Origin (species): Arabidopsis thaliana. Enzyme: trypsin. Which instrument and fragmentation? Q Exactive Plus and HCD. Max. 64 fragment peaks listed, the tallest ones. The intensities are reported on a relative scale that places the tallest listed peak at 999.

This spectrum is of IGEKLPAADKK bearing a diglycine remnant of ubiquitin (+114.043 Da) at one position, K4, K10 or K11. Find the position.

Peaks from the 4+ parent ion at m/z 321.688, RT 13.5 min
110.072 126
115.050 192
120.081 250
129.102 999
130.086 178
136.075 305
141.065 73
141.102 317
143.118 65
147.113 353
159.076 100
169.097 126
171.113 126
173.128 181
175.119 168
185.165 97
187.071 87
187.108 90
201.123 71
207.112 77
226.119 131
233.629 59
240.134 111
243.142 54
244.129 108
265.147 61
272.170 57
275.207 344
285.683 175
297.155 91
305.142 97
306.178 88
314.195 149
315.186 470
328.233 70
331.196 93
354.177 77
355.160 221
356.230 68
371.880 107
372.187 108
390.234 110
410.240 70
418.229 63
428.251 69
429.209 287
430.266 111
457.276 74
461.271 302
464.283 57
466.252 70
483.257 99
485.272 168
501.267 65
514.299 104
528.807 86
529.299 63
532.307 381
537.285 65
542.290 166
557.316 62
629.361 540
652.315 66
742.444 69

It is on K4, making the peptide IGEK[GG]LPAADKK. Ion(s) y(6)++ at 315.186, y(5)+ at 532.307 and y(6)+ at 629.361: match for K4, no match for K10. y(6)++ at 315.186, y(5)+ at 532.307 and y(6)+ at 629.361 will fit K4 but will not fit K11.

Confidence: 99%
Fragment annotation: y(1)+ at 147.113 | y(2)+ at 275.207 | y(3)+ at 390.234 | y(4)+ at 461.271 | y(5)+ at 532.307 | y(6)+ at 629.361 | y(6)++ at 315.186 | y(7)+ at 742.444 | y(9)++ at 557.316 | y(9)+++ at 371.880 | b(2)+ at 171.113 | b(4)+ at 542.290 | y(1)-H2O+ at 129.102 | y(1)-NH3+ at 130.086 | y(3)-NH3++ at 187.108 | y(5)-H2O+ at 514.299 | y(6)-H2O++ at 306.178 | a(2)+ at 143.118 | int. PAA at 240.134 | int. PAAD at 355.160 | int. GEK[GG] at 429.209 | int. PAADK at 483.257 | int. EK[GG]L at 485.272